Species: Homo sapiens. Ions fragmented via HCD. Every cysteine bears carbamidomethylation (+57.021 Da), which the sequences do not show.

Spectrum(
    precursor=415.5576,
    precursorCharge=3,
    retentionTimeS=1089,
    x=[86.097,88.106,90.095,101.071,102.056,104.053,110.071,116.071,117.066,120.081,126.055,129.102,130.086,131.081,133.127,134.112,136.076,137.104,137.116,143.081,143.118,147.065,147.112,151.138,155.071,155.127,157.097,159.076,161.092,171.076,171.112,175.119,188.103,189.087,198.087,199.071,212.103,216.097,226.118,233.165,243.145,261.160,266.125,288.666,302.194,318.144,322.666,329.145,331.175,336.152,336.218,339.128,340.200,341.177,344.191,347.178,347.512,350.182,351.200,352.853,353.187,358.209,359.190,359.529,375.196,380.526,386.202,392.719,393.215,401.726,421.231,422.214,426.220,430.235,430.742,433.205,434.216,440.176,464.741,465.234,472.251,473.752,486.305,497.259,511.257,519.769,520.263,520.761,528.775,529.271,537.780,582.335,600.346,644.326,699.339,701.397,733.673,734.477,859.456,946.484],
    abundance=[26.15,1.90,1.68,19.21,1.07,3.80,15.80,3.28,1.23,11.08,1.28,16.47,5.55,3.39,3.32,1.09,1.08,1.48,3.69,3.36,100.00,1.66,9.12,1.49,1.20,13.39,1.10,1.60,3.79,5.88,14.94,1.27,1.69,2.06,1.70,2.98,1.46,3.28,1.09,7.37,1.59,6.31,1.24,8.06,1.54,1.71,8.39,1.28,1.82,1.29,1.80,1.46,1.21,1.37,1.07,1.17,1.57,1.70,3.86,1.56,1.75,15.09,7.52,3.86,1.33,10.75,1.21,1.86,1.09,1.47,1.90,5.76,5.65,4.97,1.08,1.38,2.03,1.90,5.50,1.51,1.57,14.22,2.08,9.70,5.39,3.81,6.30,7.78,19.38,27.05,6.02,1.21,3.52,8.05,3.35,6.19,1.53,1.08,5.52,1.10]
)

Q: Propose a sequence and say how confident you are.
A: GIQSGTTNKPNK
ID confidence: almost certain, 99%
Not ruled out: none

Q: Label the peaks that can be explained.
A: 147.112 (y1); 261.160 (y2); 131.081 (y2^2); 358.209 (y3); 486.305 (y4); 600.346 (y5); 701.397 (y6); 351.200 (y6^2); 401.726 (y7^2); 859.456 (y8); 430.235 (y8^2); 946.484 (y9); 473.752 (y9^2); 537.780 (y10^2); 171.112 (b2); 386.202 (b4); 129.102 (y1-H2O); 130.086 (y1-NH3); 243.145 (y2-H2O); 340.200 (y3-H2O); 341.177 (y3-NH3); 392.719 (y7-H2O^2); 393.215 (y7-NH3^2); 421.231 (y8-H2O^2); 464.741 (y9-H2O^2); 465.234 (y9-NH3^2); 528.775 (y10-H2O^2); 529.271 (y10-NH3^2); 143.118 (a2); 159.076 (int. GT); 188.103 (int. QS-CO); 198.087 (int. QS-H2O); 212.103 (int. PN); 216.097 (int. QS); 344.191 (int. TNK); 86.097 (imm L/I); 101.071 (imm Q)

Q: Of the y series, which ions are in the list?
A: y1, y2, y3, y4, y5, y6, y7, y8, y9 and y10.

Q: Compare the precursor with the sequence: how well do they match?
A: The calculated m/z is 415.5580, so the error is -0.9 ppm.